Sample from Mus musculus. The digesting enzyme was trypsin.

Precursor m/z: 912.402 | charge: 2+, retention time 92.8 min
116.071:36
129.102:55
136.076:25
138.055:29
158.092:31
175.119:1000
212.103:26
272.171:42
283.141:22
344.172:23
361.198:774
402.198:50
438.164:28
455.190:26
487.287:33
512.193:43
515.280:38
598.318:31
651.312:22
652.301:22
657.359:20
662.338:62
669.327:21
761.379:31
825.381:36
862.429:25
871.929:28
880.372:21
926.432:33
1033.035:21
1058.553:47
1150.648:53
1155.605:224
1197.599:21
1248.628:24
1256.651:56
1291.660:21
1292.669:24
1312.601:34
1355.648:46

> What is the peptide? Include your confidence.
KGTDIM[Oxidation]YTGTLDC[Trioxidation]WR
Estimated confidence: 0.90
Lower-ranked matches: none

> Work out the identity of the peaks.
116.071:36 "unknown"
129.102:55 "unknown"
136.076:25 "immonium Y"
138.055:29 "unknown"
158.092:31 "y1-NH3"
175.119:1000 "y1"
212.103:26 "unknown"
272.171:42 "unknown"
283.141:22 "unknown"
344.172:23 "y2-NH3"
361.198:774 "y2"
402.198:50 "b4"
438.164:28 "unknown"
455.190:26 "unknown"
487.287:33 "a5"
512.193:43 "y3"
515.280:38 "b5"
598.318:31 "b6-CH4SO"
651.312:22 "unknown"
652.301:22 "unknown"
657.359:20 "unknown"
662.338:62 "unknown"
669.327:21 "unknown"
761.379:31 "b7-CH4SO"
825.381:36 "b7"
862.429:25 "b8-CH4SO"
871.929:28 "unknown"
880.372:21 "unknown"
926.432:33 "b8"
1033.035:21 "unknown"
1058.553:47 "unknown"
1150.648:53 "unknown"
1155.605:224 "unknown"
1197.599:21 "unknown"
1248.628:24 "unknown"
1256.651:56 "unknown"
1291.660:21 "unknown"
1292.669:24 "unknown"
1312.601:34 "b12"
1355.648:46 "unknown"